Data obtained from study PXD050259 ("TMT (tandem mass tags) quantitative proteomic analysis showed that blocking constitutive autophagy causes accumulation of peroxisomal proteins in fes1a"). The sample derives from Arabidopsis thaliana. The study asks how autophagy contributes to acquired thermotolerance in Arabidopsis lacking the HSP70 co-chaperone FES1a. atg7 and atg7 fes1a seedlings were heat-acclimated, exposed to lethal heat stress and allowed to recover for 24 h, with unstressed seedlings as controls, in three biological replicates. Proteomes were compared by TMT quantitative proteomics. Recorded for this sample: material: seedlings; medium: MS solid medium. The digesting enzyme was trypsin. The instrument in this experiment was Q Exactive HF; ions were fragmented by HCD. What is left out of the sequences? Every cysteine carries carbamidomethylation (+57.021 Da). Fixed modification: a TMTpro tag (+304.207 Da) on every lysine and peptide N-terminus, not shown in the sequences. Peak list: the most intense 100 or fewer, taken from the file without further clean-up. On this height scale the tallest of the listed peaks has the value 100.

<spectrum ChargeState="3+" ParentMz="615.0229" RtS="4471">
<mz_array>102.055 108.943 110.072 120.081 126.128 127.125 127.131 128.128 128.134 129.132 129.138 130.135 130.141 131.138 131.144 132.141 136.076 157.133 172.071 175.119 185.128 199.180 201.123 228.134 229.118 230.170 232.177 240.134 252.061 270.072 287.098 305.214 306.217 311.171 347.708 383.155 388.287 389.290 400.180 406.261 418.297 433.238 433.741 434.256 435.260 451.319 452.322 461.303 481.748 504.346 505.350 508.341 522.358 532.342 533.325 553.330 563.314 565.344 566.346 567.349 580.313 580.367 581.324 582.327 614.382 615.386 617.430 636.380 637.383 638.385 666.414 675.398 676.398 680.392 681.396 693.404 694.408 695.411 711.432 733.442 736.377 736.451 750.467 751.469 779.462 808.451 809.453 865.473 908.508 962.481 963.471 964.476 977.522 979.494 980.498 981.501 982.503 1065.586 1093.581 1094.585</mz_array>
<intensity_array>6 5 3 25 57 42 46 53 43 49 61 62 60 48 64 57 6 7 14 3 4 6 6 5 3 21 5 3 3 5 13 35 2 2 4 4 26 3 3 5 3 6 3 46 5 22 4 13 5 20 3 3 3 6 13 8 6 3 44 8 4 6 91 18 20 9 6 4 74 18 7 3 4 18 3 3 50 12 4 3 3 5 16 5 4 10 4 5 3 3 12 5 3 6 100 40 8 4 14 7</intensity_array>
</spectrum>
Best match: EFLNGDLIAKD
Est. probability: 0.99
Molecular formula: C71[13C]14H137N15[15N]4O25
Monoisotopic mass: 1842.0384 Da
Precursor error: +4.6 ppm
Bonds covered: 9 of 10
Termini: one end was not made by the enzyme
Residues the ladder does not order: K10-D11
Peak identities: E immonium 102.055, F immonium 120.081, reporter 126.128, reporter 127.125, reporter 127.131, reporter 128.128, reporter 128.134, reporter 129.132, reporter 129.138, reporter 130.135, reporter 130.141, reporter 131.138, reporter 131.144, reporter 132.141, internal IA-CO 157.133, internal NG 172.071, internal IA 185.128, internal DL-CO 201.123, internal LN 228.134, internal DL 229.118, internal NGD 287.098, whole tag 305.214, whole tag M+1 306.217, internal LNGD 400.180, a1 406.261, b1 434.256, b1 M+1 435.260, internal AK 504.346, internal AK M+1 505.350, a2 553.330, b2-H2O 563.314, y2 566.346, y2 M+1 567.349, b2 581.324, b2 M+1 582.327, internal IAK 617.430, y3 637.383, y3 M+1 638.385, a3 666.414, b3-H2O 676.398, b3 694.408, b3 M+1 695.411, y4-NH3 733.442, y4 750.467, y4 M+1 751.469, b4 808.451, b4 M+1 809.453, b5 865.473, b6-H2O 962.481, b6-NH3 963.471, b6-NH3 M+1 964.476, b6 980.498, b6 M+1 981.501, b6 M+2 982.503, a7 1065.586, b7 1093.581, b7 M+1 1094.585